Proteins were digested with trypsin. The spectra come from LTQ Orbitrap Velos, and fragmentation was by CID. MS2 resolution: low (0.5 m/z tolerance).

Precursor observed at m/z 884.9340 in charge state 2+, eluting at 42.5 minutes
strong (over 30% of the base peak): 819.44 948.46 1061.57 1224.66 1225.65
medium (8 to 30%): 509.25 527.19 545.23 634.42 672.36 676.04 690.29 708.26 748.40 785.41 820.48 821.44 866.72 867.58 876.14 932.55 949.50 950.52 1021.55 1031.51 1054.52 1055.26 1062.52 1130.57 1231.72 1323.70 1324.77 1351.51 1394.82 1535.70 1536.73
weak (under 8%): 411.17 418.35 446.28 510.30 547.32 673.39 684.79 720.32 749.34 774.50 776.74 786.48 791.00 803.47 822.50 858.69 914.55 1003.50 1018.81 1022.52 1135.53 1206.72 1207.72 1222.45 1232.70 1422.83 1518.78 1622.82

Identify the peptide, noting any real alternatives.
  STGEAVYLEANSEALSK: 99%

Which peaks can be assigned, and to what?
1224.66: y11; 948.46: y9; 1061.57: y10; 819.44: y8; 1225.65: y11 M+1; 748.40: y7; 1323.70: y12; 876.14: prec-H2O^2+; 949.50: y9 M+1; 1021.55: b10; 1062.52: y10 M+1; 821.44: b8; 545.23: b6; 1535.70: b15; 708.26: b7; 690.29: b7-H2O; 820.48: y8 M+1; 1324.77: y12 M+1; 1394.82: y13; 527.19: b6-H2O; 1351.51: b13; 932.55: b9-H2O; 1536.73: b15 M+1; 634.42: y6; 803.47: b8-H2O; 1003.50: b10-H2O; 1207.72: y11-NH3; 547.32: y5; 418.35: y4; 1222.45: b12; 1422.83: b14; 1206.72: y11-H2O; 791.00: y15^2+; 1518.78: b15-NH3; 822.50: b8 M+1; 1622.82: b16; 1135.53: b11; 446.28: b5; 749.34: y7 M+1; 1022.52: b10 M+1

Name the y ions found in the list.
y4, y5, y6, y7, y8, y9, y10, y11, y12, y13 and y15.

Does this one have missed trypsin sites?
No missed cleavages.

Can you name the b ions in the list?
b5, b6, b7, b8, b10, b11, b12, b13, b14, b15 and b16.

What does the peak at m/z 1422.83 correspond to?
That's b14 at m/z 1422.83, in other words the first 14 residues (STGEAVYLEANSEA), charge 1+.